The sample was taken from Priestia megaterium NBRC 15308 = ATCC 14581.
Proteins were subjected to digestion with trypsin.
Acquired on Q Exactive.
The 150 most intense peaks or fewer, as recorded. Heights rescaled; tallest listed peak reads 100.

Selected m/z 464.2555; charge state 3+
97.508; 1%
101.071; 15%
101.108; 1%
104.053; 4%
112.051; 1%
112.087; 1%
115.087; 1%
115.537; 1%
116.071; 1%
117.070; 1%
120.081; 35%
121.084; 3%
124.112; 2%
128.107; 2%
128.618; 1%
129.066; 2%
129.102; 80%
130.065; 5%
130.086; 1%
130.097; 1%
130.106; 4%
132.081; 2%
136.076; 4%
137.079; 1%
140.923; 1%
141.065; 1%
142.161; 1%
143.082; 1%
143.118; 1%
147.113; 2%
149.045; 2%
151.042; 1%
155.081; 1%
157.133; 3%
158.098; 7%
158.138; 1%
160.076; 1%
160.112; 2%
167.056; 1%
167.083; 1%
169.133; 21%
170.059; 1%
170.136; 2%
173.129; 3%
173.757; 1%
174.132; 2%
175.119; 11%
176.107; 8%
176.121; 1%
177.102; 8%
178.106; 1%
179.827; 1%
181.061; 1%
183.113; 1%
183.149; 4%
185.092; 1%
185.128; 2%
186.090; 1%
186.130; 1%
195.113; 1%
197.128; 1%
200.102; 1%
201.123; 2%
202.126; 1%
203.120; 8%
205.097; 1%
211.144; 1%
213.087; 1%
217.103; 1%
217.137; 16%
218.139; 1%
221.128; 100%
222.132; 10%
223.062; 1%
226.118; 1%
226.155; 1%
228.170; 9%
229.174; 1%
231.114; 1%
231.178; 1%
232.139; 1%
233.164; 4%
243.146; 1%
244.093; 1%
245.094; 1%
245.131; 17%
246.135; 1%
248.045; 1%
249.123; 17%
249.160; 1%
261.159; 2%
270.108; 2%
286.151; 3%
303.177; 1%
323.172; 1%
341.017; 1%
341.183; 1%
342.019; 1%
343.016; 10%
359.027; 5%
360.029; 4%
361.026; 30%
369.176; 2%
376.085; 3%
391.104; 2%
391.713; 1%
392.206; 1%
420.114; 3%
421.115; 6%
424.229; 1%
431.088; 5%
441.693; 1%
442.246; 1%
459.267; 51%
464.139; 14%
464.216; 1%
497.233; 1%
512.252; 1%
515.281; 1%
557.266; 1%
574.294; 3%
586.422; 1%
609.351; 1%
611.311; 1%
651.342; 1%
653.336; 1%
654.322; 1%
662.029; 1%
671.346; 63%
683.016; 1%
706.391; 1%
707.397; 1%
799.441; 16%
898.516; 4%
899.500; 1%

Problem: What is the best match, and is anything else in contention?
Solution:
1. TFLMVKPDGVQR (99%)

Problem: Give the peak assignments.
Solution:
175.119  y1
303.177  y2
459.267  y4
574.294  y5
671.346  y6
799.441  y7
898.516  y8
515.281  y9++
249.123  b2
286.151  y2-NH3
557.266  y5-NH3
653.336  y6-H2O
654.322  y6-NH3
391.713  y7-NH3++
231.114  b2-H2O
221.128  a2
185.092  int PD-CO
213.087  int PD
217.137  int LM-CO
226.155  int KP
228.170  int VK
233.164  int FL-CO
245.131  int LM
261.159  int FL
270.108  int PDG
341.183  int KPD
369.176  int PDGV
497.233  int PDGVQ
101.071  imm(Q)
101.108  imm(K)
104.053  imm(M)
112.087  imm(R-NH3)
120.081  imm(F)
121.084  imm(F) iso1
176.121  y1 iso1
218.139  int LM-CO iso1
222.132  a2 iso1
229.174  int VK iso1
246.135  int LM iso1